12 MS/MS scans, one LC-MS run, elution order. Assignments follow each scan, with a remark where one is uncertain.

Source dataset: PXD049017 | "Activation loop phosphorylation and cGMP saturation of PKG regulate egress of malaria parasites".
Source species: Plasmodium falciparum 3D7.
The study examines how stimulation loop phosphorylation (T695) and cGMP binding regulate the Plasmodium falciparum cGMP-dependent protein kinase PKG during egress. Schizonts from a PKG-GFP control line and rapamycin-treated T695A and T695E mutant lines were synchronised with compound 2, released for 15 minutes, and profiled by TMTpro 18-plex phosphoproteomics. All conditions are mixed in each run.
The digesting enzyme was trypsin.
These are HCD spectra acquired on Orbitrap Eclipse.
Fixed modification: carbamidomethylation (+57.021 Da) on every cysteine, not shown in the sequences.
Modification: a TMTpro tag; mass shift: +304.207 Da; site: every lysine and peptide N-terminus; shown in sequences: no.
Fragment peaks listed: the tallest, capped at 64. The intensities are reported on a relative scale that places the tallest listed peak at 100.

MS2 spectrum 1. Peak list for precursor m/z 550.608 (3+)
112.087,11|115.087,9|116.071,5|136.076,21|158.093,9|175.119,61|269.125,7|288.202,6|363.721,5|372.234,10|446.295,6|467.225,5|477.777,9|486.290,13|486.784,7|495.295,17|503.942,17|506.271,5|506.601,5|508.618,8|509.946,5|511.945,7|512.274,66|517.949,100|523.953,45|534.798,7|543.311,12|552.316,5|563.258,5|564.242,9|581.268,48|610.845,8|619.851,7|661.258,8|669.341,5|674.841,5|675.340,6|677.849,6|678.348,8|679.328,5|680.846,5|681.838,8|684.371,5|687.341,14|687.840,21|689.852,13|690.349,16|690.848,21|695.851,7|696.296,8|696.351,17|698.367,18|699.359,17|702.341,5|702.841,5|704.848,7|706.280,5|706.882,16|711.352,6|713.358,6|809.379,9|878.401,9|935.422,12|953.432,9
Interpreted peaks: imm(R-17) = 112.087, imm(Y) = 136.076, y1-17 = 158.093, y1 = 175.119, b4-98^2 = 372.234, y3 = 467.225, b6-98^2 = 486.290, precursor-98^3 = 517.949, b7-98^2 = 543.311, y4-18 = 563.258, y4-17 = 564.242, y4 = 581.268, y5 = 696.296, y6 = 809.379, y7-98 = 878.401, y8-98 = 935.422
Proposed peptide: RRGS(ph)LDNYER
Estimated probability: 0.99
Monoisotopic mass: 1648.8007 Da
Explained intensity: 40%

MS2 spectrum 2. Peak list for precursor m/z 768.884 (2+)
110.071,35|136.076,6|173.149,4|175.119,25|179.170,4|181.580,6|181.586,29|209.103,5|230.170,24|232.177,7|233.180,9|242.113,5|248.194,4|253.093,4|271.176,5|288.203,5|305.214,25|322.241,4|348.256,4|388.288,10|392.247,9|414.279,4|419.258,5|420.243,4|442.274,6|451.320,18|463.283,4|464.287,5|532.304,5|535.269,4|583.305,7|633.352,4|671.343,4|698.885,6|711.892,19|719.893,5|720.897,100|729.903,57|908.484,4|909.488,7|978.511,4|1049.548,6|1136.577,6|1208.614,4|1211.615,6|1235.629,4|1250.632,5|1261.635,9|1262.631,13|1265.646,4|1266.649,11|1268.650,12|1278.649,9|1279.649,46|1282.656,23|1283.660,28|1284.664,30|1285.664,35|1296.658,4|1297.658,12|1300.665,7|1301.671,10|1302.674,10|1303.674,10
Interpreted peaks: y1 = 175.119, y2-17 = 271.176, y2 = 288.203, cleaved tag = 305.214, b1 = 392.247, b2 = 463.283, b3-98 = 532.304, b4-98 = 633.352, precursor-98^2 = 719.893
Proposed peptide: SAS(ph)TASTASTLR
Estimated probability: 0.65
Also possible: SAST(ph)ASTASTLR - 0.10; SASTAS(ph)TASTLR - 0.05

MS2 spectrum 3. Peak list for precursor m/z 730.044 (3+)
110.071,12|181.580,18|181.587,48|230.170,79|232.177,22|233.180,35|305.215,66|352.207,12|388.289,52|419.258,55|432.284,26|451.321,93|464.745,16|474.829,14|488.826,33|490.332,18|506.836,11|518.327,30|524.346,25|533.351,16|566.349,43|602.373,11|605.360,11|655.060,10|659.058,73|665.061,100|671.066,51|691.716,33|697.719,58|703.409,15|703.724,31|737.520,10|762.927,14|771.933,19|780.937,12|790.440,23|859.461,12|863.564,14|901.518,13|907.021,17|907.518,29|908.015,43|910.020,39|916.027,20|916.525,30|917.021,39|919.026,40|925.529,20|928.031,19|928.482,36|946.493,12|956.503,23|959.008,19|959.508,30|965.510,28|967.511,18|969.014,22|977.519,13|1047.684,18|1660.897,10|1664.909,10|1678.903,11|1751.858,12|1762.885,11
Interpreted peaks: cleaved tag = 305.215, b1 = 419.258, y1 = 451.321, a2 = 490.332, y3^2 = 506.836, b2 = 518.327, b3 = 605.360, y9-18 = 1751.858
Proposed peptide: NVSS(ph)ECDEKK
Estimated probability: 0.85
Monoisotopic mass: 2187.1064 Da
Explained intensity: 16%

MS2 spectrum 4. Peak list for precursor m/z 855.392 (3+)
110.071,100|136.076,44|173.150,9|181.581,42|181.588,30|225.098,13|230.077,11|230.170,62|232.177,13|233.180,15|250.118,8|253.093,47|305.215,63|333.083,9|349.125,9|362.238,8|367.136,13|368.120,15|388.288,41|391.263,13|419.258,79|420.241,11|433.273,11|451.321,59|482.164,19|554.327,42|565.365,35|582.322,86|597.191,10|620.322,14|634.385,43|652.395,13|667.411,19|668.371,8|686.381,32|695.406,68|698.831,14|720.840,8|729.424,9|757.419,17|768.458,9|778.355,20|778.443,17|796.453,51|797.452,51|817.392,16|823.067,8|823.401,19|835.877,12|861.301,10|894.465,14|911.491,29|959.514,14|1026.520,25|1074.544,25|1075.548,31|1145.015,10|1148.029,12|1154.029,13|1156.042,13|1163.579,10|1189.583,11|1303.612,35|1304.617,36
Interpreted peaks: imm(H) = 110.071, imm(Y) = 136.076, internal DH-28 = 225.098, internal DN = 230.077, internal DH = 253.093, cleaved tag = 305.215, internal NDH = 367.136, internal DHD = 368.120, a1 = 391.263, b1 = 419.258, y1 = 451.321, internal DNDH = 482.164, a2 = 554.327, y2 = 565.365, b2 = 582.322, y3-98 = 634.385, a3 = 667.411, b3 = 695.406, b9^2 = 720.840, a4 = 768.458, b10^2 = 778.355, b4-18 = 778.443, b4 = 796.453, y4-98 = 797.452, y11-98^2 = 835.877, y5-98 = 911.491, b5 = 959.514, y6-98 = 1026.520, b6 = 1074.544, b6 13C = 1075.548, y7-98 = 1163.579, b8 = 1303.612, b8 13C = 1304.617
Proposed peptide: NYITYDNDHDNYS(ph)NK
Estimated probability: 0.99
Monoisotopic mass: 2563.1514 Da
Explained intensity: 69%

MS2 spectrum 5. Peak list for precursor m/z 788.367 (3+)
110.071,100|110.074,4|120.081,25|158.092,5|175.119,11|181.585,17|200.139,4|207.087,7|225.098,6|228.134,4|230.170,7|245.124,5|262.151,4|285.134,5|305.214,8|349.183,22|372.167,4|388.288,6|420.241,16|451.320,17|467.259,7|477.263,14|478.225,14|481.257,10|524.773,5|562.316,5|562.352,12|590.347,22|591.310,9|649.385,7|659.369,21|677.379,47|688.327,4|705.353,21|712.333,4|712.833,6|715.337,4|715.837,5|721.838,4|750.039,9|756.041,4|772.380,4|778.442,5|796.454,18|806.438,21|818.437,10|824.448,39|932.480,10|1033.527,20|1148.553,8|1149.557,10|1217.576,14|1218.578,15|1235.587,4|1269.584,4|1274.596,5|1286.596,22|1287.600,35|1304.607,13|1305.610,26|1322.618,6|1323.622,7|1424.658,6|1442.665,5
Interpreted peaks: imm(H) = 110.071, imm(F) = 120.081, y1-17 = 158.092, y1 = 175.119, internal NI-28 = 200.139, internal HS-18 = 207.087, internal HS = 225.098, internal NI = 228.134, y2-17 = 245.124, y2 = 262.151, internal FH = 285.134, cleaved tag = 305.214, y3 = 349.183, internal SFH = 372.167, b1 = 420.241, b2 = 477.263, y4 = 478.225, b6^2 = 481.257, b7^2 = 524.773, a3 = 562.352, b3 = 590.347, y5 = 591.310, a4 = 649.385, b4-18 = 659.369, b4 = 677.379, y6-17 = 688.327, y6 = 705.353, a5 = 796.454, b5-18 = 806.438, y7 = 818.437, b5 = 824.448, y8 = 932.480, y9 = 1033.527, y10 = 1148.553, y10 13C = 1149.557, y11-98 = 1217.576, y11-98 13C = 1218.578, y12-98 = 1304.607
Proposed peptide: DGLSFHSS(ph)DTNINIESSR
Estimated probability: 0.90
Also possible: DGLSFHS(ph)SDTNINIESSR - 0.05
Monoisotopic mass: 2362.0763 Da
Explained intensity: 72%

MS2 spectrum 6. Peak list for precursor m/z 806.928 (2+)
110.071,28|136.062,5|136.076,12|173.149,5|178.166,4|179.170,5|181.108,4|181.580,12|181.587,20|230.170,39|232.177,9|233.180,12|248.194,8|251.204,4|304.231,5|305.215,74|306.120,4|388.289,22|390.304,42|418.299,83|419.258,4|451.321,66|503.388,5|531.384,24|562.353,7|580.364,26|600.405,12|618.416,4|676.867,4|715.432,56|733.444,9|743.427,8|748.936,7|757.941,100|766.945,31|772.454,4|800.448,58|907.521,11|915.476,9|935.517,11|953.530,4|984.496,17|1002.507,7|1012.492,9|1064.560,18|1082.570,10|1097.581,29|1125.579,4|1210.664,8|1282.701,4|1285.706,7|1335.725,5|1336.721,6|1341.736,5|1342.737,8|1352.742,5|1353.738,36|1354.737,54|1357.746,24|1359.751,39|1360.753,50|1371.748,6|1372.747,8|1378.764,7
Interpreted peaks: imm(Y) = 136.076, cleaved tag = 305.215, a1 = 390.304, b1 = 418.299, y1 = 451.321, a2 = 503.388, b2 = 531.384, y2-18 = 562.353, y2 = 580.364, b3-98 = 600.405, b4-98 = 715.432, y3 = 743.427, precursor-98^2 = 757.941, b5-98 = 772.454, y4 = 800.448, y5 = 915.476, b6-98 = 935.517, y6-98 = 984.496, b7-98 = 1064.560, y7-98 = 1097.581
Proposed peptide: LIS(ph)DGYEK
Estimated probability: 0.99
Monoisotopic mass: 1611.8406 Da
Explained intensity: 54%

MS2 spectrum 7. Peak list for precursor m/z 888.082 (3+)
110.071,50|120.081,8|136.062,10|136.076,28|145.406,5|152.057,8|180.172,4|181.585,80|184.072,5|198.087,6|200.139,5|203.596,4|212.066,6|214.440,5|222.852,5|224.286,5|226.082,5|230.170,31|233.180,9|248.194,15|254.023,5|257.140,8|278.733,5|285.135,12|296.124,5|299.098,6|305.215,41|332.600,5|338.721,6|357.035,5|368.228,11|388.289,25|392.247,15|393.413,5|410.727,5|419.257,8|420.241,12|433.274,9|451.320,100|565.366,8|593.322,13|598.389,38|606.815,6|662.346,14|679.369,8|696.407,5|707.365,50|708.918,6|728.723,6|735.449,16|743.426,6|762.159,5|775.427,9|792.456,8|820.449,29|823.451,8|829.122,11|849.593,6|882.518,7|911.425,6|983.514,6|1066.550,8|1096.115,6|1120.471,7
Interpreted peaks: imm(H) = 110.071, imm(F) = 120.081, imm(Y) = 136.076, internal FH-28 = 257.140, internal FH = 285.135, cleaved tag = 305.215, y3^2 = 368.228, b1 = 392.247, y1 = 451.320, b3 = 593.322, y2 = 598.389, a4 = 679.369, b4 = 707.365, y3 = 735.449, a5 = 792.456, b5 = 820.449, y4 = 882.518, b6 = 983.514, b7-98 = 1066.550
Proposed peptide: SSNNIYT(ph)NEEDEFHFK
Estimated probability: 0.98
Monoisotopic mass: 2661.2245 Da
Explained intensity: 52%

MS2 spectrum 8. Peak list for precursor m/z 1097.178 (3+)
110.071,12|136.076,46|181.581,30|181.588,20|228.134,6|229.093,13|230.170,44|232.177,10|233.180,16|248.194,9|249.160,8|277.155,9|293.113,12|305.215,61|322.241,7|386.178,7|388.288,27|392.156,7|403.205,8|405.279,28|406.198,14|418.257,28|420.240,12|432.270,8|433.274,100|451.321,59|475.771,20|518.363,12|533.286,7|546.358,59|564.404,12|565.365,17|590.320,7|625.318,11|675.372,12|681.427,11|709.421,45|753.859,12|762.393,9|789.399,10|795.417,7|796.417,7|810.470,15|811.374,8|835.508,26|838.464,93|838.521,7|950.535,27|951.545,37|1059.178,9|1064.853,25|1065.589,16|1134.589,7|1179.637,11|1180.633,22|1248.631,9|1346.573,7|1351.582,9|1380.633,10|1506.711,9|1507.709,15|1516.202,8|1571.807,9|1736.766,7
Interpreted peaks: imm(Y) = 136.076, internal IN = 228.134, internal NN = 229.093, internal LY-28 = 249.160, internal LY = 277.155, internal YE = 293.113, cleaved tag = 305.215, internal DRN = 386.178, internal NNY = 392.156, a1 = 405.279, internal LYE = 406.198, y4^2 = 418.257, b1 = 433.274, y1 = 451.321, y5^2 = 475.771, a2 = 518.363, y6^2 = 533.286, b2 = 546.358, y2 = 565.365, a3 = 681.427, b3 = 709.421, y10-98^2 = 753.859, a4 = 810.470, y11-98^2 = 811.374, y4 = 835.508, b4 = 838.464, y5 = 950.535, b5 = 951.545, b6 = 1065.589, y7-98 = 1134.589, b7 = 1179.637, y8-98 = 1248.631, y10-98 = 1506.711, y10-98 13C = 1507.709, y12-98 = 1736.766
Proposed peptide: QLYEINNYIDDEENS(ph)DDRNNK
Estimated probability: 0.99
Monoisotopic mass: 3288.5069 Da
Explained intensity: 69%

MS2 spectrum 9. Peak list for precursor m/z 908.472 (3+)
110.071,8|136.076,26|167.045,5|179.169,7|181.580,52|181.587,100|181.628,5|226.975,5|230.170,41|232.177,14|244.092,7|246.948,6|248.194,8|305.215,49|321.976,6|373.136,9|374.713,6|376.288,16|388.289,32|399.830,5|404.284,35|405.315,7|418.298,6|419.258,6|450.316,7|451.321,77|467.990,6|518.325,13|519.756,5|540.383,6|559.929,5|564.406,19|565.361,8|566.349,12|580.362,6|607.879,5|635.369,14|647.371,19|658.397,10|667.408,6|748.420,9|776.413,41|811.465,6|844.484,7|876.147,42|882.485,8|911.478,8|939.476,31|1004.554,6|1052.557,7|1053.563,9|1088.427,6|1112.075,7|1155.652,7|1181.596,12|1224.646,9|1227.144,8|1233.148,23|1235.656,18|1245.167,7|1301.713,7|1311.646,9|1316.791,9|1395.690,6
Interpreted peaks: imm(Y) = 136.076, cleaved tag = 305.215, internal NEE = 373.136, a1 = 376.288, b1 = 404.284, y1 = 451.321, b2 = 518.325, y2 = 566.349, y5-98^2 = 607.879, y3-98 = 635.369, b3 = 647.371, y6-98^2 = 658.397, a4 = 748.420, b4 = 776.413, a5 = 911.478, b5 = 939.476, b6 = 1052.557, b6 13C = 1053.563, b7 = 1181.596
Proposed peptide: VNEEYIEETFKS(ph)DK
Estimated probability: 0.98
Monoisotopic mass: 2722.3924 Da
Explained intensity: 41%

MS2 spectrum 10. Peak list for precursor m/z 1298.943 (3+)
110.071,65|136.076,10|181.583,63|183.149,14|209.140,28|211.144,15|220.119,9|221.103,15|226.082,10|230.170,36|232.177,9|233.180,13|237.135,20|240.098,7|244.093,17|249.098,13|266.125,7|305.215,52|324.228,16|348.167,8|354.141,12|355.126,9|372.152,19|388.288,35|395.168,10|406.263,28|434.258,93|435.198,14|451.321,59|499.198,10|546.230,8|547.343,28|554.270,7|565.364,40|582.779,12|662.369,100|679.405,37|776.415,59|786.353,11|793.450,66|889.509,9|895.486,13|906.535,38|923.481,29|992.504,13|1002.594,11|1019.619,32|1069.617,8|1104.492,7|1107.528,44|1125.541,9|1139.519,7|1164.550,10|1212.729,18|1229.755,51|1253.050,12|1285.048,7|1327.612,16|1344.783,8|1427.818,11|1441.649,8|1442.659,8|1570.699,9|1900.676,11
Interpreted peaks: imm(H) = 110.071, imm(Y) = 136.076, internal PI-28 = 183.149, internal HV-28 = 209.140, internal PI = 211.144, internal NE-18 = 226.082, internal HV = 237.135, internal NE = 244.093, internal QH = 266.125, cleaved tag = 305.215, internal PIL = 324.228, internal NEQ-18 = 354.141, internal NEQ = 372.152, internal EQH = 395.168, a1 = 406.263, b1 = 434.258, y1 = 451.321, internal HVM(ox)D = 499.198, b2 = 547.343, y2 = 565.364, b3 = 662.369, y3 = 679.405, b4 = 776.415, y4 = 793.450, y5-17 = 889.509, a5 = 895.486, y5 = 906.535, b5 = 923.481, b6-98 = 992.504, y6-17 = 1002.594, y6 = 1019.619, b7-98 = 1107.528, b8-98 = 1164.550, y8-17 = 1212.729, y8 = 1229.755, b9-98 = 1327.612, y9 = 1344.783, y10-64 = 1427.818, b10-98 = 1441.649, b10-98 13C = 1442.659, b11-98 = 1570.699
Proposed peptide: ELDNFS(ph)DGYNEQNEQHVM(ox)DPILLNNNK
Estimated probability: 0.99
Monoisotopic mass: 3893.8065 Da
Explained intensity: 78%

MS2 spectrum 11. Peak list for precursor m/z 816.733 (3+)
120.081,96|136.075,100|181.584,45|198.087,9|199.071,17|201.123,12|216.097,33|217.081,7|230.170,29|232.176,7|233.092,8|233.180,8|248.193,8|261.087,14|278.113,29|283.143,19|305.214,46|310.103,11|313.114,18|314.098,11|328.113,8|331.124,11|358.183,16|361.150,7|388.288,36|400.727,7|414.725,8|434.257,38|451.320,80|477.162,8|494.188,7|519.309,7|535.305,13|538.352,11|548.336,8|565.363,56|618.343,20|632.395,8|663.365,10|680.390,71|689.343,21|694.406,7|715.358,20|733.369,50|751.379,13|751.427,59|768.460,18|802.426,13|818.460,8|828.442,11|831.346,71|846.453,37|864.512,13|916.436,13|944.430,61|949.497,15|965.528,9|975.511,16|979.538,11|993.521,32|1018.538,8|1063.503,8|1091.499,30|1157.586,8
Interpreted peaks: imm(F) = 120.081, imm(Y) = 136.075, internal NT-18 = 198.087, internal TD-18 = 199.071, internal NT = 216.097, internal TD = 217.081, internal YN = 278.113, cleaved tag = 305.214, internal NTD-18 = 313.114, internal NTD = 331.124, b1 = 434.257, y1 = 451.320, internal YNTD = 494.188, b2 = 535.305, y2-17 = 548.336, y2 = 565.363, b3-98 = 618.343, y3-17 = 663.365, y3 = 680.390, b4-98 = 733.369, y4 = 751.427, b4 = 831.346, b5-98 = 846.453, y5 = 864.512, a5 = 916.436, b5 = 944.430, y6 = 979.538, b6-98 = 993.521, a6 = 1063.503, b6 = 1091.499
Proposed peptide: ETT(ph)DLFYNTDLADNK
Estimated probability: 0.95
Monoisotopic mass: 2447.1754 Da
Explained intensity: 70%

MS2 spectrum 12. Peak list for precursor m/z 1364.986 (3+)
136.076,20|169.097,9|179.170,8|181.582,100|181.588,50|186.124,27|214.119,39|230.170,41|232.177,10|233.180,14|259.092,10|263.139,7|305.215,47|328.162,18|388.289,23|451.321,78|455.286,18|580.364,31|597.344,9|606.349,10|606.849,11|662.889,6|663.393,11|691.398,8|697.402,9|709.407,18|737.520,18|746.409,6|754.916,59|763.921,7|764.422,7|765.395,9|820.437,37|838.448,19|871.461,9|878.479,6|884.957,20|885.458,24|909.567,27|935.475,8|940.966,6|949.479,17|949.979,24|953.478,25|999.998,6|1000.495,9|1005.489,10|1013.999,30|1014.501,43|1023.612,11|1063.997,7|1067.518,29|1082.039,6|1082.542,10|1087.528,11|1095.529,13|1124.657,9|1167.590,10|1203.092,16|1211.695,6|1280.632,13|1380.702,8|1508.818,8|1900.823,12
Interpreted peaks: imm(Y) = 136.076, internal VN-28 = 186.124, internal VN = 214.119, internal EE = 259.092, internal YV = 263.139, cleaved tag = 305.215, internal NVN = 328.162, y1 = 451.321, b3^2 = 455.286, y2 = 580.364, b6-18^2 = 597.344, b6^2 = 606.349, b6^2 13C = 606.849, b7^2 = 662.889, y3-18 = 691.398, b8-98^2 = 697.402, y3 = 709.407, b1 = 737.520, b9-98^2 = 754.916, y4-18 = 820.437, y4 = 838.448, b11-98^2 = 884.957, b11-98^2 13C = 885.458, b3 = 909.567, y5-18 = 935.475, b12-98^2 = 949.479, b12-98^2 13C = 949.979, y5 = 953.478, b13-98^2 = 1013.999, b13-98^2 13C = 1014.501, b4 = 1023.612, y6 = 1067.518, b14-98^2 = 1095.529, b5 = 1124.657, b6 = 1211.695, y8 = 1280.632, b9-98 = 1508.818
Proposed peptide: KGDNTSLS(ph)DMEEEYVNVNVNVNDEEEK
Estimated probability: 0.98
Monoisotopic mass: 4091.9340 Da
Explained intensity: 66%